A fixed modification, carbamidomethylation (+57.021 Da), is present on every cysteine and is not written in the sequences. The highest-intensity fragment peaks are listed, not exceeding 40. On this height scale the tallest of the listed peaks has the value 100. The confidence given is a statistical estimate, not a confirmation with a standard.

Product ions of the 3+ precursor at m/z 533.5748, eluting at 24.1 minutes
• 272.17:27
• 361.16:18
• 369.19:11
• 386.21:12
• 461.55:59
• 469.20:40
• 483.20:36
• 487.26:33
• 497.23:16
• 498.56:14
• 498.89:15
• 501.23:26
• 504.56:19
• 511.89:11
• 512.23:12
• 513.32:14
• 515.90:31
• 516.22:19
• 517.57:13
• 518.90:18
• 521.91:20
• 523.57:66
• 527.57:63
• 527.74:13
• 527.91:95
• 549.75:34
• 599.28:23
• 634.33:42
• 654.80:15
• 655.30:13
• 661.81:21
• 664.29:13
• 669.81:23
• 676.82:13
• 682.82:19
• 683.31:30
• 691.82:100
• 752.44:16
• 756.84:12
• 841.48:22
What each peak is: 691.82: y12 2+, 527.91: precursor-H2O 3+ isotope, 527.57: precursor-H2O 3+, 461.55: y12 3+, 634.33: y5, 549.75: y9 2+, 487.26: y4, 683.31: y12-NH3 2+, 272.17: y2, 501.23: b5, 599.28: y10 2+, 682.82: y12-H2O 2+, 504.56: y13 3+, 654.80: y11-NH3 2+, 386.21: y3, 369.19: y3-NH3
Peptide call: SEGQVPISEFTNPR and a calcium ion in place of two protons (+37.947 Da), position not fixed by the fragments [90%]

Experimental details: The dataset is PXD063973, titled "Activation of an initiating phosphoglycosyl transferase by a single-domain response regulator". The sample comes from Myxococcus xanthus DK 1622. The sample: strain: DK1622 background; material: cells. Protease used: trypsin. Setup: Orbitrap Exploris 480, HCD.